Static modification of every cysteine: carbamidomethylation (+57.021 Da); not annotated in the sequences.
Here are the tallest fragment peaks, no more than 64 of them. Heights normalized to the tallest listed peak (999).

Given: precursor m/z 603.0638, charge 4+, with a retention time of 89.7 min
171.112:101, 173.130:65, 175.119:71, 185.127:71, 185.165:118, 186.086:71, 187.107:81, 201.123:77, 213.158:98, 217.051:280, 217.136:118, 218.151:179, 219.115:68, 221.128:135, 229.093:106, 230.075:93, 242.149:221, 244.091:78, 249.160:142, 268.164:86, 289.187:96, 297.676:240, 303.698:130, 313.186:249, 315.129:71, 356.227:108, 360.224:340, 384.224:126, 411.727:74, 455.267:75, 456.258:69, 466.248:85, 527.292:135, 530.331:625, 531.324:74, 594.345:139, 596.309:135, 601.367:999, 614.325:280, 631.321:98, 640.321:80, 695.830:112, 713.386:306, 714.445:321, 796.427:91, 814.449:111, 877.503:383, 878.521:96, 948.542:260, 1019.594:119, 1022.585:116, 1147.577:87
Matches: {"KNNVASVTFADNEAAYLAGIAAAK": "high"}
Elemental formula: C106H169N29O35
Error: -3.1 ppm
Source protein: BMP family protein (lpp, Q4U3W7)
Taxon: Streptococcus mutans
Identified fragments: 171.112 = internal VA, 185.127 = internal LA, 187.107 = internal SV, 201.123 = y2-NH3, 218.151 = y2, 219.115 = internal FA, 229.093 = internal NN, 230.075 = internal DN, 242.149 = internal LAG, 244.091 = internal NE, 289.187 = y3, 313.186 = internal AGIA, 315.129 = internal NEA, 360.224 = y4, 456.258 = b4, 527.292 = b5, 530.331 = y6, 596.309 = b6-H2O, 601.367 = y7, 614.325 = b6, 631.321 = b12++, 695.830 = b13++, 713.386 = b7, 714.445 = y8, 796.427 = b8-H2O, 814.449 = b8, 877.503 = y9, 948.542 = y10, 1019.594 = y11, 1147.577 = b11

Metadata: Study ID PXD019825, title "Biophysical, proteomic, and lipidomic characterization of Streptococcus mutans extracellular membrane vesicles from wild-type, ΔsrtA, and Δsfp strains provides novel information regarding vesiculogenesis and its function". Taxon: Streptococcus mutans serotype C. The sample: material: cytoplasmic membrane; medium: Terleckyj defined medium; genotype: srtA deletion. Protease used: trypsin. The mass spectrometer used for acquisition was Q Exactive HF.